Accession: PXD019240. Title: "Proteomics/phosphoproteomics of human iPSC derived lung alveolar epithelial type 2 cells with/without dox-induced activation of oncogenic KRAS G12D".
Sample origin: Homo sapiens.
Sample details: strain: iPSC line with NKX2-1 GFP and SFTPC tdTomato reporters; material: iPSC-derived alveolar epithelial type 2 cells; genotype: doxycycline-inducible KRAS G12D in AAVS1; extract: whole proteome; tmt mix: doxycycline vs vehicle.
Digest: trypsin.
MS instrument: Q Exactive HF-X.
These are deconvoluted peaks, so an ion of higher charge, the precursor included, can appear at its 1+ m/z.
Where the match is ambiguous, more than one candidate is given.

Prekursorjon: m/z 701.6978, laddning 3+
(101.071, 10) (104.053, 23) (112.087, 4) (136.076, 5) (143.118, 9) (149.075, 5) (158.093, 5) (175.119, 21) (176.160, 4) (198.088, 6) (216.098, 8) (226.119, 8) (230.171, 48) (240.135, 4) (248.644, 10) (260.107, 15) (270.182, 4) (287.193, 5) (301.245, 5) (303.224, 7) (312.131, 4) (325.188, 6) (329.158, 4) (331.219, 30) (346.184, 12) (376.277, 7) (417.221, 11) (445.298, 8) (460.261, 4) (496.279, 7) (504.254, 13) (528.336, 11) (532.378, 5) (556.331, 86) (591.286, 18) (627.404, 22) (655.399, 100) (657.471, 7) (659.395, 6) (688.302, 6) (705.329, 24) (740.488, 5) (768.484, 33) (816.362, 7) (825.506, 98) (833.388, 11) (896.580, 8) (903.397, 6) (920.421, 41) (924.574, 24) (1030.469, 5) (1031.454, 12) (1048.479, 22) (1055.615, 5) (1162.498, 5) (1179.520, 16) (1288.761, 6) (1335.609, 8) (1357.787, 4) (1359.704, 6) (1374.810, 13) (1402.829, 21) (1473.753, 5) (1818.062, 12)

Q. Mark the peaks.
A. 101.07 (Q immonium), 104.05 (M immonium), 112.09 (R-NH3 immonium), 158.09 (y1-NH3), 175.12 (y1), 198.09 (int. QS-H2O), 216.10 (int. QS), 226.12 (int. PQ), 230.17 (cleaved tag), 260.11 (int. MQ), 270.18 (int. VIG), 303.22 (a1), 325.19 (int. PQV), 329.16 (y3-NH3), 331.22 (b1), 346.18 (y3), 417.22 (y4), 504.25 (y5), 528.34 (a3), 556.33 (b3), 591.29 (y6), 627.40 (a4), 655.40 (b4), 688.30 (y7-NH3), 705.33 (y7), 740.49 (a5), 768.48 (b5), 816.36 (y8-NH3), 825.51 (b6), 833.39 (y8), 896.58 (a7), 903.40 (y9-NH3), 920.42 (y9), 924.57 (b7), 1030.47 (y10-H2O), 1031.45 (y10-NH3), 1048.48 (y10), 1055.62 (b8), 1162.50 (y11-NH3), 1179.52 (y11), 1335.61 (y13)

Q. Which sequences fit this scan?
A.
- (+229.16)-TPQVIGVMQSQNSSAGNR	0.99

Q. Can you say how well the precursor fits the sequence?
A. The theoretical value, m/z 701.6987, yields a relative error of -1.2 ppm.

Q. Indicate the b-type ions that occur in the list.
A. b1, b3, b4, b5, b6, b7 and b8.

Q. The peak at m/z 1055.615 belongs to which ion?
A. The ion observed at m/z 1055.615 is b8. It represents the first 8 residues (TPQVIGVM), charge 1+.